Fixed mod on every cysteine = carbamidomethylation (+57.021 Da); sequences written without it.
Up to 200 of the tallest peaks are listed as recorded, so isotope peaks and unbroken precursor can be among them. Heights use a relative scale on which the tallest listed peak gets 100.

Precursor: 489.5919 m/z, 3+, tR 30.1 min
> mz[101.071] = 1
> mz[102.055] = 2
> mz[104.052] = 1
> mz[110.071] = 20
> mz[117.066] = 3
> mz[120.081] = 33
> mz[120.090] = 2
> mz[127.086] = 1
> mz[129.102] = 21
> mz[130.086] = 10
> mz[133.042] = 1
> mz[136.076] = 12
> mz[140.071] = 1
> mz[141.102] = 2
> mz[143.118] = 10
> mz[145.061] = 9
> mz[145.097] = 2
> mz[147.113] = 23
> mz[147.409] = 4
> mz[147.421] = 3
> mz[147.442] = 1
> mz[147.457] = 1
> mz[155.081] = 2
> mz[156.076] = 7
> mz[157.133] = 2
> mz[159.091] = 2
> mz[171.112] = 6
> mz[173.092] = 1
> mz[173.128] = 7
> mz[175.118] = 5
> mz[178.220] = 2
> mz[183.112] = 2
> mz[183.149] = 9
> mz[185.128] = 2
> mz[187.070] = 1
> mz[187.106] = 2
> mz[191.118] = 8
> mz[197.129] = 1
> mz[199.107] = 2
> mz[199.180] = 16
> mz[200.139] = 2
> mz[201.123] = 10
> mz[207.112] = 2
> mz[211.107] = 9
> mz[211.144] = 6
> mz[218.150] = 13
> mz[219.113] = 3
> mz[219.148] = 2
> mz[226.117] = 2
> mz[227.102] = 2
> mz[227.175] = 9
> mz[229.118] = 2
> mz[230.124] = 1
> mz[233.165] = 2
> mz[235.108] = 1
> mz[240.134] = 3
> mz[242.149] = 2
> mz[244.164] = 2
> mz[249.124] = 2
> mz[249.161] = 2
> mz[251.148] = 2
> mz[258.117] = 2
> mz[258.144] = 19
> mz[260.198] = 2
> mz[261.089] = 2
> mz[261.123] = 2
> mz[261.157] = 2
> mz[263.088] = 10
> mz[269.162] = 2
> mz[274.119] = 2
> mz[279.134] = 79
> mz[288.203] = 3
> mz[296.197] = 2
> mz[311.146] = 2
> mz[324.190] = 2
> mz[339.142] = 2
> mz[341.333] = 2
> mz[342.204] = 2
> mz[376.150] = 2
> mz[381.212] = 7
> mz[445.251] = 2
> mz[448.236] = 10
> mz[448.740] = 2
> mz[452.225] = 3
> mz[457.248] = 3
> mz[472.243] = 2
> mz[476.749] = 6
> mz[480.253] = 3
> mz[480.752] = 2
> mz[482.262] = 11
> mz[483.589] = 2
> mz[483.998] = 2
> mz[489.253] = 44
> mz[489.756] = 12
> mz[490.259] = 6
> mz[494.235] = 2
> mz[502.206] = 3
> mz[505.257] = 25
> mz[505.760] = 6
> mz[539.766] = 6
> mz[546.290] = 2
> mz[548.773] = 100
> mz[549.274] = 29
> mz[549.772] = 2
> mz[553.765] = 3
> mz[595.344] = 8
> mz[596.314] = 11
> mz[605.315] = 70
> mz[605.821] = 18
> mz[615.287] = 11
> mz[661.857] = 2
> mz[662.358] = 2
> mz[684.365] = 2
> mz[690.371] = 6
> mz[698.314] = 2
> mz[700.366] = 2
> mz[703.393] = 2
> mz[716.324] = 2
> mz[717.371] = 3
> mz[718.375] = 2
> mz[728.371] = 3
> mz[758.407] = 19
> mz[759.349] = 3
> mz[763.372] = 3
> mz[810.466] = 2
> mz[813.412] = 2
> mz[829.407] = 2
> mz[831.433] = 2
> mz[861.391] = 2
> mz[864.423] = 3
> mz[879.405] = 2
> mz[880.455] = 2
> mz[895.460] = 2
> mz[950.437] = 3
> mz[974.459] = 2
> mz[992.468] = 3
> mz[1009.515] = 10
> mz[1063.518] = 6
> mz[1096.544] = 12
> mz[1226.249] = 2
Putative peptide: SGILSGGHYITYAK
Posterior probability: 99%
Modifications: none
Chemical formula: C67H103N17O20
Precursor error: -1.8 ppm
Matched intensity: 57%
Bonds covered: 13 of 13
Measured neutral mass: 1465.754 Da
Residues the ladder does not order: none
Annotated peaks:
110.071,imm. H
117.066,a2
129.102,y1-H2O
130.086,y1-NH3
136.076,imm. Y
143.118,int(GI-CO)
145.061,b2
147.113,y1
171.112,int(GI)
199.180,int(IL-CO)
200.139,y2-H2O
201.123,y2-NH3
207.112,int(YA-CO)
218.150,y2
227.175,int(IL)
235.108,int(YA)
240.134,b3-H2O
258.144,b3
339.142,int(SGGH)
381.212,y3
448.236,y7++
448.740,y7++ 13C
476.749,y8++
482.262,y4
483.589,prec-H2O+++
505.257,y9++
505.760,y9++ 13C
539.766,y10-H2O++
548.773,y10++
549.274,y10++ 13C
549.772,y10++ 13C2
595.344,y5
596.314,y11-H2O++
605.315,y11++
605.821,y11++ 13C
661.857,y12++
662.358,y12++ 13C
690.371,y13++
758.407,y6
895.460,y7
1009.515,y9
1096.544,y10

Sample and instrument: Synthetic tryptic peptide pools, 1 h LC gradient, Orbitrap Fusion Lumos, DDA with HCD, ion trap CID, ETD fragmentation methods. Sample conditions: run type: standard; material: synthetic tryptic peptide pool. Precursor fragmentation: HCD. These are synthetic peptides, not a digest.